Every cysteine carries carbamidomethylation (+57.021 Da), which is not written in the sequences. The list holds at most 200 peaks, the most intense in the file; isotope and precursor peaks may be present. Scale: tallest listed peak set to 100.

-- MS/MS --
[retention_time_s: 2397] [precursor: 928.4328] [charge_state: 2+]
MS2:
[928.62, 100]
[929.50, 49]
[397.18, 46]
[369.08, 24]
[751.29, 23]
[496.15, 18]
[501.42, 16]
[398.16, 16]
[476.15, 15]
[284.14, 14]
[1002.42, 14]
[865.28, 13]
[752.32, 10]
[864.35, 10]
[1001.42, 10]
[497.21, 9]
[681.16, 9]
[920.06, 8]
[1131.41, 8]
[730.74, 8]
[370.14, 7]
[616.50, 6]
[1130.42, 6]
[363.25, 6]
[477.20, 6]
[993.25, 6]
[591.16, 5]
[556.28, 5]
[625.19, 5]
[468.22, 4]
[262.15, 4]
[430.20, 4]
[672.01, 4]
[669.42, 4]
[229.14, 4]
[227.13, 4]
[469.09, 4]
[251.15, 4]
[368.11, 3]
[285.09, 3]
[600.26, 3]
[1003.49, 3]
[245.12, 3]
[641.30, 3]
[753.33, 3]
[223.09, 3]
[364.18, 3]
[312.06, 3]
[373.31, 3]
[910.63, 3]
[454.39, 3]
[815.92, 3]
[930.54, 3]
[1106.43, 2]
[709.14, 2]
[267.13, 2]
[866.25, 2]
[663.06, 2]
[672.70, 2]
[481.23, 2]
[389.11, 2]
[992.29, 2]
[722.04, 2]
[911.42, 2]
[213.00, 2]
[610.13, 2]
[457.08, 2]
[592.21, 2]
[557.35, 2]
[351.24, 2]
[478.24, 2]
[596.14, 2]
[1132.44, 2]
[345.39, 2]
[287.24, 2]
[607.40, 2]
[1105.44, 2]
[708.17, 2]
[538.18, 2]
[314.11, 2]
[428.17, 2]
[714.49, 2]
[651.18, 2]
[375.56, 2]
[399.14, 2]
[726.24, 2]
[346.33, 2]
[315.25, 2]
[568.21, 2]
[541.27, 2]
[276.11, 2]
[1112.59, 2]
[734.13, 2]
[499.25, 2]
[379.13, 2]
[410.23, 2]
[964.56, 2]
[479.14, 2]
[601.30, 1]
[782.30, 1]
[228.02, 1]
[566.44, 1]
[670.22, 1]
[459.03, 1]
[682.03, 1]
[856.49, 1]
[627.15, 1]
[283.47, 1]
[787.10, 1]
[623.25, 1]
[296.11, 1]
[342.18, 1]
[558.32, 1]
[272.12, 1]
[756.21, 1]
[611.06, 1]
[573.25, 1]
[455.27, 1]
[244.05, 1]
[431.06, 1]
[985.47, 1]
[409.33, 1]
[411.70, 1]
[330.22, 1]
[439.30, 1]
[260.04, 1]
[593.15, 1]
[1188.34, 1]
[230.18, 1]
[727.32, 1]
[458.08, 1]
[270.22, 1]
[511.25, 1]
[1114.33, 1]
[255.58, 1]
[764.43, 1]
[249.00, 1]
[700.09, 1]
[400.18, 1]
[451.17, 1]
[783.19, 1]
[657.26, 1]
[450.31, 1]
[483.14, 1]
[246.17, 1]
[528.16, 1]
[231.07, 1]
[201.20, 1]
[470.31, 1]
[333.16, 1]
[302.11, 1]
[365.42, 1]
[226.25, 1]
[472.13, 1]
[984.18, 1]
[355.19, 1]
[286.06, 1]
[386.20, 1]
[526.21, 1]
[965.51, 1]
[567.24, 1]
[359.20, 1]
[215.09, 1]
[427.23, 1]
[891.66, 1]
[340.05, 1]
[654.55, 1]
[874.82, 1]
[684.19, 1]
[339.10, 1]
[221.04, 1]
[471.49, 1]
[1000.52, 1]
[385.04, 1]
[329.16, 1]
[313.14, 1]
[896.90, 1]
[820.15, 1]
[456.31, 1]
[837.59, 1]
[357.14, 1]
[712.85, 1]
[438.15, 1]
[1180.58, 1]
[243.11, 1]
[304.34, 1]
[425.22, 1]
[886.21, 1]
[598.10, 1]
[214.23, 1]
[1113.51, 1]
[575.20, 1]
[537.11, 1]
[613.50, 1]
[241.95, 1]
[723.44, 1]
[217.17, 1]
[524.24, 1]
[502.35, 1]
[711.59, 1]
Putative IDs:
1. EN[Ammonia-loss]GLVETEHICDITSR	70%
Neutral mass: 1854.851 Da
Peak identities:
b4 397.18
a4 369.08
y6 751.29
b5 496.15
y8^2 501.42
b4 isotope 398.16
y4 476.15
b3 284.14
y6 isotope 752.32
y7 864.35
y8 1001.42
y12^2 730.74
y10^2 616.50
y9 1130.42
y3 363.25
y4 isotope 477.20
y5 591.16
b6 625.19
a5 468.22
y2 262.15
y5 isotope 592.21
b10 1105.44
b7 726.24
b4-H2O 379.13

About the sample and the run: The material is from Bacillus subtilis subsp. subtilis NCIB 3610 = ATCC 6051 = DSM 10. Sample details: strain: NCIB 3610; material: pellicle biofilm cells; time: 28 h. Protein digestion was performed with trypsin. Fragmentation = HCD. Expect fragment mass errors of up to 0.5 m/z.